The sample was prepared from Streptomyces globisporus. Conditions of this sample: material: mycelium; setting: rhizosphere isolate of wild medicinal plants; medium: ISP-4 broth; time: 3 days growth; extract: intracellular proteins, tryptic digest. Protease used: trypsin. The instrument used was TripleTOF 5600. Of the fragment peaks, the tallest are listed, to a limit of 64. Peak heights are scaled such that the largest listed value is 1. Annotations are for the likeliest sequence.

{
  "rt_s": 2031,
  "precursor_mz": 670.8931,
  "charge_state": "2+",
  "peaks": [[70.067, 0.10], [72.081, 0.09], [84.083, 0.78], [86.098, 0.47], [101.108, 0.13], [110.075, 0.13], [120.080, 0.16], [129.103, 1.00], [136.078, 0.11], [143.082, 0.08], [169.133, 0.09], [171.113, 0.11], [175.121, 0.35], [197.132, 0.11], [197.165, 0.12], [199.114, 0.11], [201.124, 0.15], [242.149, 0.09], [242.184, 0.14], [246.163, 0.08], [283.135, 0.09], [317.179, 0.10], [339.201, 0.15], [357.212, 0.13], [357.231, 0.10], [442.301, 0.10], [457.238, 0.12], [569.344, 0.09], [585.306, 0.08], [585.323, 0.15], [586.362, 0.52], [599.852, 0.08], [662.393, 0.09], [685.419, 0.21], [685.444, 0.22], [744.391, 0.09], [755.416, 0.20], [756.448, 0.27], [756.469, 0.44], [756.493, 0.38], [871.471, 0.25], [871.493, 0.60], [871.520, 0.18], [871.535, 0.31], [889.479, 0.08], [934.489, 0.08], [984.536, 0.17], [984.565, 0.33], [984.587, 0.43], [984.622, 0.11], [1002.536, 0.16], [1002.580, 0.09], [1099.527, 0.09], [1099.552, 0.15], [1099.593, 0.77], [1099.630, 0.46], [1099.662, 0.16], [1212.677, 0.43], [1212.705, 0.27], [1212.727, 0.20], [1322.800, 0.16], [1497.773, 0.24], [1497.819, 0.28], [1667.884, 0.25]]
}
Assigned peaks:
175.121	y1
586.362	y6
685.444	y7
756.469	y8
871.493	y9
984.587	y10
1099.593	y11
1212.705	y12
242.184	b2
357.212	b3
585.323	b5
755.416	b7
569.344	y6-NH3
339.201	b3-H2O
101.108	a1
662.393	precursor-NH3²⁺
72.081	imm. V
86.098	imm. L/I
Match: KLDLDAVGGILAR (secure)
PTMs: none
Formula: C59H105N17O18
Calculated monoisotopic mass: 1339.7823 Da
Precursor error: -8.0 ppm
Bond coverage: 8 of 12
Protein: ATP-dependent 6-phosphofructokinase (pfkA, A0ABM9H484)
Protein's organism: Streptomyces globisporus